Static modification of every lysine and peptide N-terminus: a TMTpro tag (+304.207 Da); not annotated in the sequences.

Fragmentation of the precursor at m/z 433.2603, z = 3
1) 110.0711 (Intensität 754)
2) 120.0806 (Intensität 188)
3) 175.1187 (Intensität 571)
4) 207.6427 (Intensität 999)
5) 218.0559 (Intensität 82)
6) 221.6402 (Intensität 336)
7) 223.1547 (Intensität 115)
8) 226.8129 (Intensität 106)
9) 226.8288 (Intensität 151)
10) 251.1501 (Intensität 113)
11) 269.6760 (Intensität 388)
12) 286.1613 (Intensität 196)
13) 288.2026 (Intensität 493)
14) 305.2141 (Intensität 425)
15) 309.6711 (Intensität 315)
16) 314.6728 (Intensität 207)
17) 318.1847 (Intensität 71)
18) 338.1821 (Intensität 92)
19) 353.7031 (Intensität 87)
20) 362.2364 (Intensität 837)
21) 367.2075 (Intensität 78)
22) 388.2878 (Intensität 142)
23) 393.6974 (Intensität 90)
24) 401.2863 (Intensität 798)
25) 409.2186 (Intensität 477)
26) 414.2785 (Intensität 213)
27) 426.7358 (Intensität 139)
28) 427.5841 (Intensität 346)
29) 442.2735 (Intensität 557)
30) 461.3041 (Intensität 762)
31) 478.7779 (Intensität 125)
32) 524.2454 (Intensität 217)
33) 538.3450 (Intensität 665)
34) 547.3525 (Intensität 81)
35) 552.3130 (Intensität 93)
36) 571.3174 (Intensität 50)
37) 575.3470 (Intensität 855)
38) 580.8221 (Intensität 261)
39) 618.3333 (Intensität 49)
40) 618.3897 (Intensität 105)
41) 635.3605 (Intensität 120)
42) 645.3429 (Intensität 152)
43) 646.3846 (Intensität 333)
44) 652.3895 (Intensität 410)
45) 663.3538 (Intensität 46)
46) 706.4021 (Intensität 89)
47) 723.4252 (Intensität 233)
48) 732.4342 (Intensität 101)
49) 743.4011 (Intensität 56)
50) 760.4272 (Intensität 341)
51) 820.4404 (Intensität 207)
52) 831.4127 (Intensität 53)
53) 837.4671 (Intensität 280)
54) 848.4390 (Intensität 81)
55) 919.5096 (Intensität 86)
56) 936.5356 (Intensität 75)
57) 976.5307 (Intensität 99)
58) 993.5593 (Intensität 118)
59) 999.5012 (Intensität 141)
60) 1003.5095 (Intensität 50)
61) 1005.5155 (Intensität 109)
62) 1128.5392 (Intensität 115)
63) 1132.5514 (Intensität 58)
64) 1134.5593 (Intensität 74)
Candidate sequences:
- GVNANHIIR - 99%
Mods: only the fixed ones | Formula: C50[13C]7H97N17[15N]2O15 | Calculated monoisotopic mass: 1296.7587 Da | Error: +0.3 ppm | Intensity explained: 61% | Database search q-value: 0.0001 | Order not fixed by the main ion series: none
Interpreted peaks:
| m/z | ion |
|---|---|
| 575.3470 | b3 |
| 362.2364 | b1 |
| 401.2863 | y3 |
| 461.3041 | b2 |
| 110.0711 | Imm-H |
| 538.3450 | y4 |
| 175.1187 | y1 |
| 288.2026 | y2 |
| 305.2141 | tag ion |
| 652.3895 | y5 |
| 269.6760 | y4 2+ |
| 427.5841 | prec-NH3 3+ |
| 760.4272 | b5 |
| 646.3846 | b4 |
| 837.4671 | y7 |
| 723.4252 | y6 |
| 820.4404 | y7-NH3 |
| 635.3605 | y5-NH3 |
| 223.1547 | internal-HI-CO |
| 251.1501 | internal-HI |
| 618.3897 | a4 |
| 732.4342 | a5 |
| 706.4021 | y6-NH3 |
| 353.7031 | y6-NH3 2+ |
| 919.5096 | y8-NH3 |
| 547.3525 | a3 |
| 936.5356 | y8 |
| 318.1847 | y5-NH3 2+ |
| 743.4011 | b5-NH3 |

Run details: Cleavage enzyme: trypsin. Spectra were acquired on Orbitrap Fusion Lumos.